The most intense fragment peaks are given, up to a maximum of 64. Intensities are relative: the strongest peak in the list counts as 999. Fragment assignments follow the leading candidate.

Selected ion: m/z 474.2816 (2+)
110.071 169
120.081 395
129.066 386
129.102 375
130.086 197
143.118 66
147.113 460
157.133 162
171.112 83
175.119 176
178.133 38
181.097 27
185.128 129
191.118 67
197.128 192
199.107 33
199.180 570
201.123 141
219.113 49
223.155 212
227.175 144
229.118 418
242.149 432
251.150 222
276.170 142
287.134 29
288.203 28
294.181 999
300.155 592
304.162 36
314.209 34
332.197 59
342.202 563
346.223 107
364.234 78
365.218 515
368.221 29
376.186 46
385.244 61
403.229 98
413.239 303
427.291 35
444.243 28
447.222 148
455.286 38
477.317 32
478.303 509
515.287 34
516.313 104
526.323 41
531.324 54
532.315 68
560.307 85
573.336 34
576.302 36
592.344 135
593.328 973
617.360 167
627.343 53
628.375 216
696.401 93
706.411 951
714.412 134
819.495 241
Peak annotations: 147.113 (y1 +K), 294.181 (y2 +F), 365.218 (y3 +A), 478.303 (y4 +L), 593.328 (y5 +D), 706.411 (y6 +L), 819.495 (y7 +L), 129.066 (b2 +GA), 242.149 (b3 +L), 129.102 (y1-18), 130.086 (y1-17), 276.170 (y2-18), 576.302 (y5-17), 157.133 (internal-AL-28), 185.128 (internal-AL), 191.118 (internal-AF-28), 199.180 (internal-LL-28), 201.123 (internal-LD-28), 219.113 (internal-AF), 227.175 (internal-LL), 229.118 (internal-LD), 300.155 (internal-DLA), 332.197 (internal-LAF), 342.202 (internal-LLD), 413.239 (internal-ALLD), 447.222 (internal-DLAF), 455.286 (internal-LLDL), 120.081 (Imm-F)
Possible identities: {"GALLDLAFK": 0.99}
Calculated monoisotopic mass: 946.5488 Da | Mass error: -0.1 ppm | Explained intensity: 76% | Backbone bonds with an ion: 7 of 8 | Stretches of unproven order: G1-A2

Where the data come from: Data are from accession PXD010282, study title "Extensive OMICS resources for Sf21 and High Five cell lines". Species in the dataset: Spodoptera frugiperda and Trichoplusia ni. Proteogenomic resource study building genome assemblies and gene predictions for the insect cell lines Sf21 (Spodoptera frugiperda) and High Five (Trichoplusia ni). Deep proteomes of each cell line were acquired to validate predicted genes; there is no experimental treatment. Conditions of this sample: strain: Sf21; material: cells; extract: tryptic peptides, high pH reversed-phase prefractionated; method: MaxQuant Andromeda peak list, HCD FTMS. The digest was prepared with trypsin. The software merged each recognised isotope cluster into one peak at charge 1.